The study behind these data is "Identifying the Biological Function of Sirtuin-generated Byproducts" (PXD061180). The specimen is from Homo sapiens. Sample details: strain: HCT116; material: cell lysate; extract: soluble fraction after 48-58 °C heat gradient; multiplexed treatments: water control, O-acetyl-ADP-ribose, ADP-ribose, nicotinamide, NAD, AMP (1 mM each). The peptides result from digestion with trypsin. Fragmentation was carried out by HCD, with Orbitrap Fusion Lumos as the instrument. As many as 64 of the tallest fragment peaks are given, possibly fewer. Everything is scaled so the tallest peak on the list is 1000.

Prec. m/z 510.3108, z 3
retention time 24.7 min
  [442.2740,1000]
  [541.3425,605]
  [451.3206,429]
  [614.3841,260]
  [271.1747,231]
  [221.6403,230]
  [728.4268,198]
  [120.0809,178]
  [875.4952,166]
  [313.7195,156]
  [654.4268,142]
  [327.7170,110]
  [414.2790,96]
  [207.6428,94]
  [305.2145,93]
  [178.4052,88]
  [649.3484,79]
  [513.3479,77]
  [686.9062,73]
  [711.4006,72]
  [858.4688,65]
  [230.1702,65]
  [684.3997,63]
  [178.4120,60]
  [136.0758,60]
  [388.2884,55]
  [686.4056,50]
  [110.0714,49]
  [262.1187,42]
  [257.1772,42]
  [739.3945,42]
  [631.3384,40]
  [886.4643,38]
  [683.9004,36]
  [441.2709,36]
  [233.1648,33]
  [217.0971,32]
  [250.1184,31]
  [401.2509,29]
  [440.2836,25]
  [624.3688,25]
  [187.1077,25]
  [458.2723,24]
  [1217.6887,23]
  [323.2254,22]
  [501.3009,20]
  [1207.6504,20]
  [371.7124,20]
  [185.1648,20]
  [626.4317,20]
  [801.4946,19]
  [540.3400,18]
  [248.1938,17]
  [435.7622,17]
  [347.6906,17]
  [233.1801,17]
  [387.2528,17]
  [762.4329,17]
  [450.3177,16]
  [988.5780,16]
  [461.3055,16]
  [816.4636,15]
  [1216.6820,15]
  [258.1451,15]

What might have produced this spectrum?
  [TMTpro]-HVIFNYK[TMTpro] (0.99)

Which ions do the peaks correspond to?
110.0714: imm(H) | 120.0809: imm(F) | 136.0758: imm(Y) | 221.6403: b1++ | 262.1187: internal-FN | 271.1747: b2++ | 305.2145: whole tag | 327.7170: b3++ | 401.2509: b4++ | 414.2790: a1 | 442.2740: b1 | 451.3206: y1 | 458.2723: b5++ | 513.3479: a2 | 541.3425: b2 | 614.3841: y2 | 626.4317: a3 | 654.4268: b3 | 711.4006: y3-NH3 | 728.4268: y3 | 801.4946: b4 | 858.4688: y4-NH3 | 875.4952: y4 | 988.5780: y5

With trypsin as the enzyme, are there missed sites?
No site was missed.

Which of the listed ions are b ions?
b1, b2, b3, b4 and b5.